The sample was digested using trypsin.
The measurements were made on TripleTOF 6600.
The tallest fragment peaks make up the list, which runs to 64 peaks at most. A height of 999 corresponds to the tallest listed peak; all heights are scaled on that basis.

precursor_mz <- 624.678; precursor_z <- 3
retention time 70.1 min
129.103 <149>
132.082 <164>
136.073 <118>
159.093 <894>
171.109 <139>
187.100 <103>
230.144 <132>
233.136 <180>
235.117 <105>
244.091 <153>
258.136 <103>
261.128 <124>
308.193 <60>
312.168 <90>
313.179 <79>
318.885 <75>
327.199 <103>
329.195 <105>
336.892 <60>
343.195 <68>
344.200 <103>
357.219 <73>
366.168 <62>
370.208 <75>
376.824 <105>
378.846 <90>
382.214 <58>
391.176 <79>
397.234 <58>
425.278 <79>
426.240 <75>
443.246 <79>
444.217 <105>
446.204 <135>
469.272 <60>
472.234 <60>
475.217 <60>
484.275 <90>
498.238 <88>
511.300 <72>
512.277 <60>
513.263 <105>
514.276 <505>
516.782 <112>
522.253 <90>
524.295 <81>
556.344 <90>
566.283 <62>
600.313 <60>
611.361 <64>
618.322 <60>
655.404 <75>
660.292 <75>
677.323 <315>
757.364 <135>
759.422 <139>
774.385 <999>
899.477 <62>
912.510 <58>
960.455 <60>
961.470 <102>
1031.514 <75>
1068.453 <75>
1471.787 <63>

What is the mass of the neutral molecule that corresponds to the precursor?
The neutral mass is 1871.012 Da, from (m/z − 1.00728) × 3.

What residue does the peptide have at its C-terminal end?
R, that is, arginine.

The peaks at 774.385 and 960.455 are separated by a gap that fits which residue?
The spacing comes out at 186.070. That corresponds to tryptophan (W), residue mass 186.079.

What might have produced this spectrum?
TKNVLVSVAWPYANGPR (very high)

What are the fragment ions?
Y immonium at 136.073; W immonium at 159.093; y3-NH3 at 312.168; internal NVL at 327.199; y3 at 329.195; b4-NH3 at 426.240; internal PYAN at 446.204; y5 at 514.276; b5 at 556.344; y11-H2O(2+) at 600.313; b6 at 655.404; y6 at 677.323; y7-NH3 at 757.364; y7 at 774.385; y8 at 960.455; y9 at 1031.514

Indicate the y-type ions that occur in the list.
y3, y5, y6, y7, y8 and y9.